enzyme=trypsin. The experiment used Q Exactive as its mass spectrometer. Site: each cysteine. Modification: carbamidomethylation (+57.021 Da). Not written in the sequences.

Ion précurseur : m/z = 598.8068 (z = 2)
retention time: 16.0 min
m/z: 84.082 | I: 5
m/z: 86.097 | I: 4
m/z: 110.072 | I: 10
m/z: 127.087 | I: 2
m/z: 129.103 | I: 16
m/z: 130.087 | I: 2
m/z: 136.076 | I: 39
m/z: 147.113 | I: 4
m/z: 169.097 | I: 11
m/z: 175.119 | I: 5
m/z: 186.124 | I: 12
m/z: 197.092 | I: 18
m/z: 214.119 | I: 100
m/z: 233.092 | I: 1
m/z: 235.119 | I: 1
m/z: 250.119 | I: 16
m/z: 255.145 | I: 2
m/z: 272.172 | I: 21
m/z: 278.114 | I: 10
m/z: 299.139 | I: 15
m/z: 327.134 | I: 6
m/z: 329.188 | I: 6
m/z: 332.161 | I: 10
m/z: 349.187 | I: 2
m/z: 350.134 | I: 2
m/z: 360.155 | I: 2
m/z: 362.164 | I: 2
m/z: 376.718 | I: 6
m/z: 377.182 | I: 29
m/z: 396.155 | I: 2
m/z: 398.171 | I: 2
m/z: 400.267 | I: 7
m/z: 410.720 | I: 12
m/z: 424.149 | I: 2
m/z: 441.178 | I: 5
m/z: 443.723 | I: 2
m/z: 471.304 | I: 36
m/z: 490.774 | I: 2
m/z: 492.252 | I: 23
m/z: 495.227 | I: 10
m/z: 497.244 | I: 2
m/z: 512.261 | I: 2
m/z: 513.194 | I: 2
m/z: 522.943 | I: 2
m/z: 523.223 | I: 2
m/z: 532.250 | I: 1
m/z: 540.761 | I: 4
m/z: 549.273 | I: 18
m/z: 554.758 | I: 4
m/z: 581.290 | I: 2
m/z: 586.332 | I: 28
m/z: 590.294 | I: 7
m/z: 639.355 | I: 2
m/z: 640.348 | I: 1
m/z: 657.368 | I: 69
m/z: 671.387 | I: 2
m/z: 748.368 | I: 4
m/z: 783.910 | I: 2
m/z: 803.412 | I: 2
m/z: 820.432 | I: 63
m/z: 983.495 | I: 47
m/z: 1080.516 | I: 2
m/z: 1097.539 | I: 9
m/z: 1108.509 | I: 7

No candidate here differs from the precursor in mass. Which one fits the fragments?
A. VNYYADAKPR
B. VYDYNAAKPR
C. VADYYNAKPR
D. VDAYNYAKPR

Answer: A

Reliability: almost certain
Assignments: [(175.119, "y(1)"), (272.172, "y(2)"), (400.267, "y(3)"), (471.304, "y(4)"), (586.332, "y(5)"), (657.368, "y(6)"), (329.188, "y(6)²⁺"), (820.432, "y(7)"), (410.720, "y(7)²⁺"), (983.495, "y(8)"), (492.252, "y(8)²⁺"), (1097.539, "y(9)"), (549.273, "y(9)²⁺"), (214.119, "b(2)"), (377.182, "b(3)"), (255.145, "y(2)-NH3"), (639.355, "y(6)-H2O"), (640.348, "y(6)-NH3"), (803.412, "y(7)-NH3"), (1080.516, "y(9)-NH3"), (540.761, "y(9)-NH3²⁺"), (197.092, "b(2)-NH3"), (360.155, "b(3)-NH3"), (523.223, "b(4)-NH3"), (186.124, "a(2)"), (349.187, "a(3)"), (590.294, "parent-NH3²⁺"), (250.119, "int. NY-CO"), (278.114, "int. NY"), (299.139, "int. YY-CO"), (327.134, "int. YY"), (350.134, "int. YAD"), (398.171, "int. YYA"), (441.178, "int. NYY"), (513.194, "int. YYAD"), (84.082, "imm(K-NH3)"), (136.076, "imm(Y)")]